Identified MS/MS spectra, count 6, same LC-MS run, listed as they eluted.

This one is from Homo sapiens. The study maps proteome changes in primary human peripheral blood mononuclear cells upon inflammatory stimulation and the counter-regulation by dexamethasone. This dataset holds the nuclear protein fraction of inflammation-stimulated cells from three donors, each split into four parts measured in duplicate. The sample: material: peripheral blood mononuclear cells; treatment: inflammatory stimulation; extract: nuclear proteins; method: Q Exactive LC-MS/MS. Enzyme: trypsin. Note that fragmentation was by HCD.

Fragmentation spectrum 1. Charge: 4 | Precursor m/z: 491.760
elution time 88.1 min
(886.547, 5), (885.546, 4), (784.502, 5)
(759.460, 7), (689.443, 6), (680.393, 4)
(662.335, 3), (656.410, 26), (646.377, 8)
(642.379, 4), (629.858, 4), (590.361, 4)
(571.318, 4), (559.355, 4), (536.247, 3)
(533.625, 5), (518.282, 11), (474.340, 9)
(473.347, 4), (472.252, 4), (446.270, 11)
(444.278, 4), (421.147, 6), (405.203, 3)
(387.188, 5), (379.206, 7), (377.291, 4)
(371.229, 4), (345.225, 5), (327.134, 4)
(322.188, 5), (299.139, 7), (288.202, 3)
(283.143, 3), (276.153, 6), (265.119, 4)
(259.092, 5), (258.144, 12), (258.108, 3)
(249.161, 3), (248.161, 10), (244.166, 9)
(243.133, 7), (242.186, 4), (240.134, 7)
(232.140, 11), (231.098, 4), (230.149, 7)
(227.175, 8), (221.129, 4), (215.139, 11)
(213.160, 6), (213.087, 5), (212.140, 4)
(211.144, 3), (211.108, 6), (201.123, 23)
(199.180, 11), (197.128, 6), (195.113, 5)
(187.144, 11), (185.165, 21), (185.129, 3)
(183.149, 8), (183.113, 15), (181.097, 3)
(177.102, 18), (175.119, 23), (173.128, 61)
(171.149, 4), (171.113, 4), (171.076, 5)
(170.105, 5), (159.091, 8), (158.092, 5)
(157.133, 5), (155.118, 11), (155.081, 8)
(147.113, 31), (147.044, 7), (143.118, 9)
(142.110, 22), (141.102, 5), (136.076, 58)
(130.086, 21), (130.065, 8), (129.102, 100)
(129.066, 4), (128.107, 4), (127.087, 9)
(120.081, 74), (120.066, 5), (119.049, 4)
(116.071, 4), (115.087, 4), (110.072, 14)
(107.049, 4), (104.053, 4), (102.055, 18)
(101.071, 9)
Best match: M[Oxidation]SLEETKEQILKLEEK
Estimated probability: 90%
Formula: C84H146N20O31S
Bonds covered: 5 of 15
From protein: G protein pathway suppressor 2 (GPS2, Q13227)
Protein positions: 60-75
Stretches of unproven order: M1-I10, L13-E14
Annotation: y(1)-H2O (129.102) | y(1) (147.113) | y(1)-NH3 (130.086) | immonium E (102.055) | y(2)-H2O (258.144) | y(4) (518.282) | immonium Q (101.071) | y(5) (646.377) | y(6) (759.460) | y(2) (276.153) | y(3)-H2O (387.188) | b(2)-CH4SO (171.076) | immonium M (104.053) | y(6)-H2O^2 (371.229)

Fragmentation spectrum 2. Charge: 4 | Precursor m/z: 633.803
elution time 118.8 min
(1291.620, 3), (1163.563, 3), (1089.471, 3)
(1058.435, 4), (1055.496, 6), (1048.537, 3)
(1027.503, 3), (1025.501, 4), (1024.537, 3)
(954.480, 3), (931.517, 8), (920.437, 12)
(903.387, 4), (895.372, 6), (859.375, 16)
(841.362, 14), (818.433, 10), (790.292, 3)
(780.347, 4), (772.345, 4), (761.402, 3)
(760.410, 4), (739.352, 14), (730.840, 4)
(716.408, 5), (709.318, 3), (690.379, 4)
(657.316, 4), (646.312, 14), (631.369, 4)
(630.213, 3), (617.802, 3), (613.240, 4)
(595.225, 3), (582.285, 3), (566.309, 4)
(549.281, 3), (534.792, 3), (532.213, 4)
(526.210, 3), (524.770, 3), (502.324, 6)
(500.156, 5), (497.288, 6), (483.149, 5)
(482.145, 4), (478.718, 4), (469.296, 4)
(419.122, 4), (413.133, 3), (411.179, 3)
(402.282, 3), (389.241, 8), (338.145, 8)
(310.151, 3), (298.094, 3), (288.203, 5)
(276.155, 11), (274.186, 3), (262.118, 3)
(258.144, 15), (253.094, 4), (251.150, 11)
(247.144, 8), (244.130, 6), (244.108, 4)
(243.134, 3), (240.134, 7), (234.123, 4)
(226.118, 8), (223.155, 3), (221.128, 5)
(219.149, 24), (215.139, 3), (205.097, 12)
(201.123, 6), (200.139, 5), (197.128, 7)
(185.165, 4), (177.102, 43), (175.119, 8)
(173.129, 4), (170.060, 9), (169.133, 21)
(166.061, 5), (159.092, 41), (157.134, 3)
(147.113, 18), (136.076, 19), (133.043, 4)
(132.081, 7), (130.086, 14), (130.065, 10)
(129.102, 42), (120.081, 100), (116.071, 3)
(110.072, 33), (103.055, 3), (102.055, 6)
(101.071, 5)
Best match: FVIHC[Carbamidomethyl]N[Deamidated]SPVWGADKC[Carbamidomethyl]EELLEK
Estimated probability: 99%
Formula: C112H170N28O35S2
Bonds covered: 18 of 20
From protein: Core histone macro-H2A.1 (MACROH2A1, O75367)
Protein positions: 269-289
Stretches of unproven order: F1-V2, I3-H4
Annotation: immonium F (120.081) | y(1)-H2O (129.102) | immonium W (159.092) | immonium H (110.072) | a(2) (219.149) | internal PV-CO (169.133) | y(1) (147.113) | b(7) (859.375) | y(2)-H2O (258.144) | y(12)^2 (739.352) | b(7)-H2O (841.362) | y(11)^2 (646.312) | y(1)-NH3 (130.086) | y(7) (920.437) | y(2) (276.155) | internal IH (251.150) | b(2) (247.144) | y(3) (389.241) | internal PV (197.128) | b(9) (1055.496) | b(4) (497.288) | internal DK (244.130) | y(4) (502.324) | immonium E (102.055) | internal HC[Carbamidomethyl]N[Deamidated]S (500.156) | immonium C(cam) (133.043) | b(5) (657.316) | y(6) (760.410) | y(12)-NH3^2 (730.840) | b(8)^2 (478.718) | internal C[Carbamidomethyl]EE (419.122) | internal WG (244.108) | a(4) (469.296) | y(5) (631.369) | b(6) (772.345) | internal HC[Carbamidomethyl] (298.094) | y(8) (1048.537) | y(11) (1291.620) | y(8)^2 (524.770) | y(9)^2 (582.285) | y(10)^2 (617.802) | internal IH-CO (223.155) | internal IHC[Carbamidomethyl]N[Deamidated] (526.210) | internal EL (243.134) | y(9) (1163.563) | a(9) (1027.503) | internal EL-CO (215.139) | internal IHC[Carbamidomethyl] (411.179)

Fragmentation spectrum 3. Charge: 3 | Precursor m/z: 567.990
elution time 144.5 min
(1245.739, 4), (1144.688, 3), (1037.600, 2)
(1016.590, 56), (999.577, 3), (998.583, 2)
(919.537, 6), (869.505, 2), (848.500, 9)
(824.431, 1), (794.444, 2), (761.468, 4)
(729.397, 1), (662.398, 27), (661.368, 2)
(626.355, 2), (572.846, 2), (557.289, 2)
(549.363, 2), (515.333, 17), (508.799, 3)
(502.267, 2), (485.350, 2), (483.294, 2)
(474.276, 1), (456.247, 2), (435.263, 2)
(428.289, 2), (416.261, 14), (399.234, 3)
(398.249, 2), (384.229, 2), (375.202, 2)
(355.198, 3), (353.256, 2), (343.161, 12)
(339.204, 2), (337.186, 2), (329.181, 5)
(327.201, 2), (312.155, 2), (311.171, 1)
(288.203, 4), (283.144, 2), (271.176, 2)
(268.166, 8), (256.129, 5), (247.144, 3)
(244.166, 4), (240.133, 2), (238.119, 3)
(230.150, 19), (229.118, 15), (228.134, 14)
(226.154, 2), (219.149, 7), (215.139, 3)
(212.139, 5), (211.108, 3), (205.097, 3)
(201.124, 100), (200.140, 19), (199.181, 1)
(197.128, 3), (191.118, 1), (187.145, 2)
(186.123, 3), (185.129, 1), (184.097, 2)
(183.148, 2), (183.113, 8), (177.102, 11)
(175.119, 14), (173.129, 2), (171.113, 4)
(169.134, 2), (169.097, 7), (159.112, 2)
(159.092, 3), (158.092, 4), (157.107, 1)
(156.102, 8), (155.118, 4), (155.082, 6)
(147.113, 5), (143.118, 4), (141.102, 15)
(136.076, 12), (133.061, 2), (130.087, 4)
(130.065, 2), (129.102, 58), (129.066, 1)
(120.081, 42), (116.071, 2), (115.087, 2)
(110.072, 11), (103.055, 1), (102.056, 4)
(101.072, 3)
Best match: DINITKPASVFVQLR at M+1
Estimated probability: 85%
Next best: DIN[Deamidated]ITKPASVFVQLR, 5%
Formula: C77H129N21O22
Bonds covered: 13 of 14
From protein: Nuclear factor NF-kappa-B p105 subunit (NFKB1, P19838)
Protein positions: 320-334
Stretches of unproven order: D1-I2
Annotation, assuming the first: a(2) (201.124) | y(9) (1016.590) | immonium F (120.081) | y(5) (662.398) | internal IN-CO (200.140) | internal TK (230.150) | y(4) (515.333) | b(2) (229.118) | internal PA-CO (141.102) | y(1) (175.119) | internal IN (228.134) | y(3) (416.261) | b(3) (343.161) | y(7) (848.500) | internal VF-CO (219.149) | internal PA (169.097) | y(8) (919.537) | internal TK-H2O (212.139) | internal PAS (256.129) | internal NIT (329.181) | y(6) (761.468) | y(2) (288.203) | y(1)-NH3 (158.092) | y(11) (1245.739) | y(10) (1144.688) | internal PASV (355.198) | y(9)^2 (508.799) | internal IT (215.139) | y(3)-NH3 (399.234) | b(2)-H2O (211.108) | immonium Q (101.072) | internal PAS-H2O (238.119) | internal VF (247.144) | internal IT-H2O (197.128) | b(4) (456.247) | y(10)^2 (572.846) | internal FVQ (375.202) | y(2)-NH3 (271.176) | internal PASVF (502.267) | internal TKP (327.201) | b(5) (557.289) | internal IT-CO (187.145) | internal KP (226.154) | y(3)-H2O (398.249) | y(9)-H2O (998.583) | internal NIT-H2O (311.171) | y(1)-H2O (157.107)

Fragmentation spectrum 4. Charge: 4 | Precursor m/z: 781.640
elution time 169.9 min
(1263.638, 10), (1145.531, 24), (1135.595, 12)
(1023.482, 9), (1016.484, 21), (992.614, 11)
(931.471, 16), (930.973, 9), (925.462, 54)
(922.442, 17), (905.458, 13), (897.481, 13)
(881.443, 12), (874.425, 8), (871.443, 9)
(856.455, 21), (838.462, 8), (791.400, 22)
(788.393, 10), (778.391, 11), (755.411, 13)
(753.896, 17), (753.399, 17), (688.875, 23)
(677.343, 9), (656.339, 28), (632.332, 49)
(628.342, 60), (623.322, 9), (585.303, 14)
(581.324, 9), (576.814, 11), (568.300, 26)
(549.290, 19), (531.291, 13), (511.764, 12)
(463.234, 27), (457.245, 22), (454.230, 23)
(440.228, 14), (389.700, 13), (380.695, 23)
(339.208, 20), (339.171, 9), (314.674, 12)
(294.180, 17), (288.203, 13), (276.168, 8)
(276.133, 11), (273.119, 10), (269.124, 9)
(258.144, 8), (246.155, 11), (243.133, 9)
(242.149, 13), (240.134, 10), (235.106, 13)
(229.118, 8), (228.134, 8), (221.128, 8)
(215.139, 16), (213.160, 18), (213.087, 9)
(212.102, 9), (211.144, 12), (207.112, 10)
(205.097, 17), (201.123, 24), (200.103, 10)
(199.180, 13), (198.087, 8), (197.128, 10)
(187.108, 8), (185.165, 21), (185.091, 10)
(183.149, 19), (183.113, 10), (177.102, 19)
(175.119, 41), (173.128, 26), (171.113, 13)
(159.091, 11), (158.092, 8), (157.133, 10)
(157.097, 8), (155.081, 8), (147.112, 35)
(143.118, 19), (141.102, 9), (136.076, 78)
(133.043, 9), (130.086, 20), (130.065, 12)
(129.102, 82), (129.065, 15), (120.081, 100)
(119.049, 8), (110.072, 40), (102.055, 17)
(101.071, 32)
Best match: RPASHQTFPLQLESGQTVEC[Carbamidomethyl]TVAQYFK at M+1
Estimated probability: 90%
Formula: C138H212N38O43S
Bonds covered: 18 of 26
From protein: Protein argonaute-1 (AGO1, Q9UL18)
Protein positions: 285-311
Stretches of unproven order: R1-H5, S14-V18
Annotation: immonium F (120.081) | y(1)-H2O (129.102) | immonium Y (136.076) | b(8) (925.462) | b(11)^2 (632.332) | immonium H (110.072) | y(1) (147.112) | immonium Q (101.071) | y(5) (656.339) | b(8)^2 (463.234) | internal TV-CO (173.128) | b(10)^2 (568.300) | internal TV (201.123) | y(9) (1145.531) | b(8)-H2O^2 (454.230) | b(7)-H2O^2 (380.695) | b(12)^2 (688.875) | y(3) (457.245) | y(8) (1016.484) | y(7) (856.455) | y(1)-NH3 (130.086) | internal VA-CO (143.118) | internal PL-CO (183.149) | b(5) (549.290) | immonium E (102.055) | y(2) (294.180) | b(13)^2 isotope (753.896) | b(13)^2 (753.399) | b(17)-NH3^2 (931.471) | internal LE-CO (215.139) | y(4) (585.303) | y(6) (755.411) | b(7)^2 (389.700) | internal VA (171.113) | internal LQ (242.149) | internal PL (211.144) | b(10) (1135.595) | b(9)^2 (511.764) | b(7) (778.391) | internal AQ (200.103) | b(11) (1263.638) | internal SGQ (273.119) | b(14)-NH3^2 (788.393) | internal TV-H2O (183.113) | immonium C(cam) (133.043) | internal LE (243.133) | b(11)-H2O^2 (623.322) | b(17)-H2O^2 (930.973) | internal PLQLE (581.324) | b(6) (677.343) | internal VE (229.118) | y(2)-H2O (276.168)

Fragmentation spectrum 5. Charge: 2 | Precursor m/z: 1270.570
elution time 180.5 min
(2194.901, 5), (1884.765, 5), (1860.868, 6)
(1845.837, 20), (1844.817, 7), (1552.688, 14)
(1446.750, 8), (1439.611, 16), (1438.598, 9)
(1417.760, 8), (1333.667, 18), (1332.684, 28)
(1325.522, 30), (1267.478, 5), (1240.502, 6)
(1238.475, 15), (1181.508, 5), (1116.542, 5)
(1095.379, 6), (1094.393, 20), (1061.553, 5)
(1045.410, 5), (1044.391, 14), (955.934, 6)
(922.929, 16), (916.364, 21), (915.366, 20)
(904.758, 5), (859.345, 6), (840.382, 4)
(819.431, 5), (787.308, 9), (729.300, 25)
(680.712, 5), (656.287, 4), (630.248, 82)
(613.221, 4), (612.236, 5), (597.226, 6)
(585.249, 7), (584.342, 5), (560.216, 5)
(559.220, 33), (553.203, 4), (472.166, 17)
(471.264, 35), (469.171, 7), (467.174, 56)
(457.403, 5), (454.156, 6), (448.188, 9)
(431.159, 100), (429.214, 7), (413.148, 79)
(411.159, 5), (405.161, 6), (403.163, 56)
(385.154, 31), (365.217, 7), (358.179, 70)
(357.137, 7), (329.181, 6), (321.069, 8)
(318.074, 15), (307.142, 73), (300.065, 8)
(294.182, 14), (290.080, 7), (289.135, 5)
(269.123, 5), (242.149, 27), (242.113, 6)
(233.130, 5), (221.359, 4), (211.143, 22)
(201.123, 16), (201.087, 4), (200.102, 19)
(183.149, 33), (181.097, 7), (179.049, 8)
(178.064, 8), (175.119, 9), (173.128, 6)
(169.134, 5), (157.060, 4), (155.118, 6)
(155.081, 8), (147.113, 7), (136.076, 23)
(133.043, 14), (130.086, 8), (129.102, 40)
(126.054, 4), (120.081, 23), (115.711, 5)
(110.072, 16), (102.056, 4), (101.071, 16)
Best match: C[Carbamidomethyl]SSLQ[Deamidated]APIMLLSGHEGEVYC[Carbamidomethyl]C[Carbamidomethyl]K
Estimated probability: 85%
Next best: C[Carbamidomethyl]SSLQAPIMLLSGHEGEVYC[Carbamidomethyl]C[Carbamidomethyl]K at M+1, 5%
Formula: C106H170N28O36S4
Bonds covered: 10 of 21
From protein: U5 small nuclear ribonucleoprotein 40 kDa protein (SNRNP40, Q96DI7)
Protein positions: 52-73
Stretches of unproven order: C1-L4, Q5-L10, G13-E15, G16-E17
Annotation, assuming the first: y(4) (630.248) | y(2) (307.142) | y(3) (467.174) | y(1)-H2O (129.102) | b(5)-H2O (559.220) | y(11) (1325.522) | y(5) (729.300) | immonium Y (136.076) | y(7) isotope (916.364) | y(7) (915.366) | immonium H (110.072) | y(10) (1238.475) | a(1) (133.043) | b(4) (448.188) | y(12) (1438.598) | y(1)-NH3 (130.086) | y(1) (147.113) | b(18)^2 (955.934) | y(2)-H2O (289.135) | internal SGHE (411.159) | b(8)-H2O (840.382) | y(4)-NH3 (613.221) | immonium E (102.056)

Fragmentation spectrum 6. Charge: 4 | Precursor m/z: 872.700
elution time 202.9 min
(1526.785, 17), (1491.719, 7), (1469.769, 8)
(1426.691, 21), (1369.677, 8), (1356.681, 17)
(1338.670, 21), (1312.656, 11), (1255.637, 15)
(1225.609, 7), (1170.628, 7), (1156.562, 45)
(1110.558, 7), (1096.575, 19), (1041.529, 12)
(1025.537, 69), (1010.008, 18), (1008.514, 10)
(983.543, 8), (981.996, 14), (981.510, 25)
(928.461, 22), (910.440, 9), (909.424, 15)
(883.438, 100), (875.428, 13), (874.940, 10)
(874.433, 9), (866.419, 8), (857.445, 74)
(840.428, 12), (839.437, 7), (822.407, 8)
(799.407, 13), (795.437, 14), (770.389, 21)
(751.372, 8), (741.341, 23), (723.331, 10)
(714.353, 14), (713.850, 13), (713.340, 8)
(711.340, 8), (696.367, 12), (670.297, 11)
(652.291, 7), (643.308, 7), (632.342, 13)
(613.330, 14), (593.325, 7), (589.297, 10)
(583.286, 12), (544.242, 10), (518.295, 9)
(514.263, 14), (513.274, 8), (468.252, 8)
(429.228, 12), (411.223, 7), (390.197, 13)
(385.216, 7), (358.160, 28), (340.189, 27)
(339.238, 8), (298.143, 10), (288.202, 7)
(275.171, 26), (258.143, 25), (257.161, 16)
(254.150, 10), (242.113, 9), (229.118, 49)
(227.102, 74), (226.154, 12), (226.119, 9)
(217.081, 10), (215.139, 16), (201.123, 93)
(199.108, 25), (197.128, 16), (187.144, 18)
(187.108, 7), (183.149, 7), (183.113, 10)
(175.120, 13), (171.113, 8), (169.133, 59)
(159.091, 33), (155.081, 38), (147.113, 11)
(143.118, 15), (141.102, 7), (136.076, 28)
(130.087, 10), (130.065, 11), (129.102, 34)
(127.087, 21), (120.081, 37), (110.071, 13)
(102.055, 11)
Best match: DLEWVERLDVTLGPVPEIGGSEAPAPQNKDQK
Estimated probability: 99%
Formula: C153H243N41O52
Bonds covered: 25 of 31
From protein: Probable rRNA-processing protein EBP2 (EBNA1BP2, Q99848)
Protein positions: 63-94
Stretches of unproven order: D1-L2, E6-R7, P14-V15, P16-E17, P24-A25, P26-Q27
Annotation: y(17)^2 (883.438) | a(2) (201.123) | internal PE (227.102) | y(7) (857.445) | y(9) (1025.537) | internal PV-CO (169.133) | b(2) (229.118) | b(9) (1156.562) | internal GP (155.081) | y(1)-H2O (129.102) | immonium W (159.091) | b(3) (358.160) | internal PEI (340.189) | y(2) (275.171) | internal PE-CO (199.108) | y(19)^2 (981.510) | y(2)-NH3 (258.143) | b(7) (928.461) | internal GP-CO (127.087) | y(14) (1426.691) | b(11)-H2O (1338.670) | y(15)^2 (770.389) | y(10) (1096.575) | y(20)^2 (1010.008) | internal TL-CO (187.144) | b(11) (1356.681) | b(13) (1526.785) | internal PV (197.128) | internal TL (215.139) | y(2)-H2O (257.161) | b(10) (1255.637) | internal LG-CO (143.118) | internal ERLD (514.263) | y(14)^2 isotope (714.353) | y(14)^2 (713.850) | y(5) (632.342) | y(3) (390.197) | y(7)^2 (429.228) | internal PQNKD (583.286) | y(7)-NH3 (840.428) | b(8) (1041.529) | y(1) (147.113) | immonium E (102.055) | y(12) (1312.656) | y(17)-H2O^2 isotope (874.940) | internal GPV (254.150) | b(4) (544.242) | y(17)^3 (589.297) | y(9)-NH3 (1008.514) | y(1)-NH3 (130.087) | internal SE (217.081) | b(7)-H2O (910.440) | y(4) (518.295) | internal PQ (226.119) | y(17)-H2O^2 (874.433) | b(12) (1469.769) | internal LG (171.113) | y(13) (1369.677) | y(9)^2 (513.274) | internal PQNKDQ (711.340) | b(5) (643.308) | y(7)-H2O (839.437) | y(11) (1225.609)